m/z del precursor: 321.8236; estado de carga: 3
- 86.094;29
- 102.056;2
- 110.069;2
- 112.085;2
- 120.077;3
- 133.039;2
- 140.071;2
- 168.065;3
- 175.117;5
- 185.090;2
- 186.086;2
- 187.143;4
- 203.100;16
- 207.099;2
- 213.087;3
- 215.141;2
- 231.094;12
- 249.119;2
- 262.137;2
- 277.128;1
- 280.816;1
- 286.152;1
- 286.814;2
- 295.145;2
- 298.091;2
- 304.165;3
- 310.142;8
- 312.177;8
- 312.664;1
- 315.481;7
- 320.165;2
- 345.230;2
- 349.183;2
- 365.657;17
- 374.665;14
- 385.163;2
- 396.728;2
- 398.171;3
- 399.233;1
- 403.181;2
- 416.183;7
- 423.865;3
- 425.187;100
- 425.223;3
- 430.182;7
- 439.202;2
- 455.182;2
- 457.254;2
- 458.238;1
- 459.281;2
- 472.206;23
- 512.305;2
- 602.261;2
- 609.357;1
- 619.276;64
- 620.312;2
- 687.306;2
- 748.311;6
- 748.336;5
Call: ITEFC(+57.02)HR picked at isotope +1
ID confidence: good
Competing matches: SKEWEER (speculative)
The fragments do not clearly separate these candidates.
Modifications: carbamidomethylation on C5 | Formula: C41H63N13O12S | Calculated mass: 961.4440 Da | Intensity explained: 73% | Bond coverage: 6 of 6 | Measured neutral mass: 962.449 Da (M+1 peak) | Order taken from the database: none
Annotated peaks for the first candidate: 175.117 y1 | 312.177 y2 | 472.206 y3 | 619.276 y4 | 310.142 y4++ | 207.099 y4+++ | 748.311 y5 | 374.665 y5++ | 425.187 y6++ | 215.141 b2 | 455.182 y3-NH3 | 602.261 y4-NH3 | 365.657 y5-H2O++ | 416.183 y6-H2O++ | 187.143 a2 | 315.481 parent-H2O+++ | 86.094 L/I immonium | 102.056 E immonium | 110.069 H immonium | 112.085 R-NH3 immonium

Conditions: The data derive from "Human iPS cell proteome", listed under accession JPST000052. The specimen is from Homo sapiens. Sample conditions: strain: 201B7 (induced pluripotent stem cell line); material: cells. Proteins were digested with trypsin. Instrument = TripleTOF 5600.